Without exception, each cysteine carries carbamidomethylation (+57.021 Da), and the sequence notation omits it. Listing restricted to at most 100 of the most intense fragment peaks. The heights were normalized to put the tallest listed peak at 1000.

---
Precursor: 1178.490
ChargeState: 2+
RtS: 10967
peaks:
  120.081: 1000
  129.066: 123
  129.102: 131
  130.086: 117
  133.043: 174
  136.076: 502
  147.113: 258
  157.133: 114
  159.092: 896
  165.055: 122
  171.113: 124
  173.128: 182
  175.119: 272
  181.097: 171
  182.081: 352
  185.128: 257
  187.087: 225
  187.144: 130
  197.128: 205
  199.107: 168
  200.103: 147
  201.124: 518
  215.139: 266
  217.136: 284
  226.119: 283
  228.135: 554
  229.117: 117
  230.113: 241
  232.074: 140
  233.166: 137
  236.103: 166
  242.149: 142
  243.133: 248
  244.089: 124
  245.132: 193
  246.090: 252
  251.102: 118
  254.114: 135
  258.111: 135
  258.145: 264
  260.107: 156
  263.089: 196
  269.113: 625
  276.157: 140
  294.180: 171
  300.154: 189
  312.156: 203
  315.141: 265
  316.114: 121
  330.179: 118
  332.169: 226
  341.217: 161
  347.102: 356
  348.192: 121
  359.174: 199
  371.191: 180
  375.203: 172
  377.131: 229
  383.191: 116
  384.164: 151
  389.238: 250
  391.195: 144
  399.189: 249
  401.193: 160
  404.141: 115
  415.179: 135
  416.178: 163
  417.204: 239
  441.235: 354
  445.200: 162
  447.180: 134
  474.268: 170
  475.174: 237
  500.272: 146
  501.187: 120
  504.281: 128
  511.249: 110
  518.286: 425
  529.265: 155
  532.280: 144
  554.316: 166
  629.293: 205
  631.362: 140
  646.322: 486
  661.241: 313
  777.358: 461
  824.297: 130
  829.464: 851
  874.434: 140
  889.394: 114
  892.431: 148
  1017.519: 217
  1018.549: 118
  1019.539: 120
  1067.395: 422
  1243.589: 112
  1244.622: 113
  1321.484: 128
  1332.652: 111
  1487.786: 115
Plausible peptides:
1) AGWCADYNEPSSFLNMMLSY (confidence 85%)
Modified residues: only the fixed ones | Chemical formula: C104H146N24O33S3 | Theoretical neutral mass: 2354.9646 Da | Share of listed intensity explained: 33% | Backbone bonds with an ion: 8 of 19 | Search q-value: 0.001 | Protein match: Periplasmic oligopeptide-binding protein OppA (oppA, B4EXB0)
Marked peaks:
ion	m/z
imm F	120.081
b2+	129.066
imm C(cam)	133.043
imm Y	136.076
imm W	159.092
y1+	182.081
y2-H2O+	251.102
y2+	269.113
b3+	315.141
internal SFL-H2O	330.179
internal CAD	347.102
internal SFL	348.192
internal LNM	359.174
internal FLN	375.203
internal NMM	377.131
internal GWC	404.141
a4+	447.180
b4+	475.174
internal PSSFL	532.280
internal PSSFLN	646.322
b6+	661.241
b7+	824.297
b9+	1067.395
b12-NH3+	1321.484

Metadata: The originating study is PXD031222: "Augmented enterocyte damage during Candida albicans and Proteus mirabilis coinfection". Species listed for the study: Candida albicans and Proteus mirabilis HI4320. The sample: strain: HI4320; medium: KBM cell culture medium; treatment: none (unconditioned medium); time: 5 h. Digestion was done with trypsin. Mass spectrometer used: Q Exactive HF.